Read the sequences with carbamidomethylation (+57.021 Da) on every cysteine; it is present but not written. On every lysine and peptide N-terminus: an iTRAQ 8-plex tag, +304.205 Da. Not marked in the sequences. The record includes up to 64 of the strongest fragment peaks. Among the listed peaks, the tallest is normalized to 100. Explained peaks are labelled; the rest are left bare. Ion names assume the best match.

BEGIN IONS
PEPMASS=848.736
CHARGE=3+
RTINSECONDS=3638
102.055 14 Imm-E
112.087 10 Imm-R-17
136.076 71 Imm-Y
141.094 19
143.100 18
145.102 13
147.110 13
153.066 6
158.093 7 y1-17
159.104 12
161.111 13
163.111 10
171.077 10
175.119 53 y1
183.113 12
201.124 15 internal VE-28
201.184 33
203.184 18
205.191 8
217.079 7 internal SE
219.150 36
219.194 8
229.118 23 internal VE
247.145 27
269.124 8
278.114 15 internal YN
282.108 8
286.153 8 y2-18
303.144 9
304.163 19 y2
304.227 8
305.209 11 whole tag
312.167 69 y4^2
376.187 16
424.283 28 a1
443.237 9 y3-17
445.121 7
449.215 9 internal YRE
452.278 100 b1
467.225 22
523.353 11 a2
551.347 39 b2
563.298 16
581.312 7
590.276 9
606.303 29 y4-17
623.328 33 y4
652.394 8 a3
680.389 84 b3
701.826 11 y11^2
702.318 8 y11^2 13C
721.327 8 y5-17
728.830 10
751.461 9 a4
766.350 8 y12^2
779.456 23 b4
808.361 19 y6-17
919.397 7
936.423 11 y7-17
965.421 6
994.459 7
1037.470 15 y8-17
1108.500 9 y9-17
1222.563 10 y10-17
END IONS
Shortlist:
#1 FVEVM[+15.9949]SEYNATQSDYRER | very high, 99%
Monoisotopic mass: 2543.1905 Da | Observed mass: 2543.186 Da

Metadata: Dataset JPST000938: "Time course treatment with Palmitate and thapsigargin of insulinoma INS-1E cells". Sample: Rattus rattus. Conditions of this sample: material: INS-1E insulinoma cells; strain: INS-1E. The digesting enzyme was trypsin. The measurements used LTQ Orbitrap Velos as the mass spectrometer and HCD for fragmentation.